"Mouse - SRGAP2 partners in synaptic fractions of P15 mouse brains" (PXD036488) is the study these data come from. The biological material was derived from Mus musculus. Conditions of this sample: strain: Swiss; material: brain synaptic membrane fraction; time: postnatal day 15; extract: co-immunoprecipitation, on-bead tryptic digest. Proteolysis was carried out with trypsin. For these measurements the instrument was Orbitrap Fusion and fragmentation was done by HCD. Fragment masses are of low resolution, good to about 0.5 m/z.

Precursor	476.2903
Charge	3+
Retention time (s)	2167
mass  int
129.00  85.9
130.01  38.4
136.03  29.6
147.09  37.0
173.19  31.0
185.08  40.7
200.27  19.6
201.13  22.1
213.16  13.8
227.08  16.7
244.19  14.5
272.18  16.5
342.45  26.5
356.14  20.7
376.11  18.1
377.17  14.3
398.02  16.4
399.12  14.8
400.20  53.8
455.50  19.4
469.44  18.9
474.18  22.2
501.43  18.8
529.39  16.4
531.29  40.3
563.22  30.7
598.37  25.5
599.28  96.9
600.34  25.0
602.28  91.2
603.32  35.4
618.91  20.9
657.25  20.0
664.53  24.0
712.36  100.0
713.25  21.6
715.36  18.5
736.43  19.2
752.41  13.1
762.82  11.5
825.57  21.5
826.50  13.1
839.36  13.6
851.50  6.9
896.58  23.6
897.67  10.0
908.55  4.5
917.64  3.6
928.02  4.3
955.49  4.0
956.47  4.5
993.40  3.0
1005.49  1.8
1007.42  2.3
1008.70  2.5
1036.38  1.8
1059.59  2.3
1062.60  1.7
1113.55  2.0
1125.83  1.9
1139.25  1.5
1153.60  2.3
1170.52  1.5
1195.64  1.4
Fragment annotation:
mz,ion
147.09,y1 +K
400.20,y3 +PR
531.29,y4 +M
602.28,y5 +A
715.36,y6 +L
657.25,y11^2
599.28,b5
712.36,b6 +I
825.57,b7 +L
896.58,b8 +A
563.22,b10^2 +MP
129.00,y1-H2O
600.34,b5 13C
603.32,y5 13C
713.25,b6 13C
826.50,b7 13C
897.67,b8 13C
Sequence: LTRLDILAMPRK
Assignment confidence: firm, 99%
Could also be: none close
PTMs: none
Elemental formula: C63H115N19O16S
Theoretical neutral mass: 1425.8490 Da
Matched intensity: 53%
Bond coverage: 8 of 11
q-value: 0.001
Protein match: Centrosomal protein of 170 kDa protein B (Cep170b, Q80U49)
Position in protein: 1151-1162
Species: Mus musculus
Observed mass: 1425.849 Da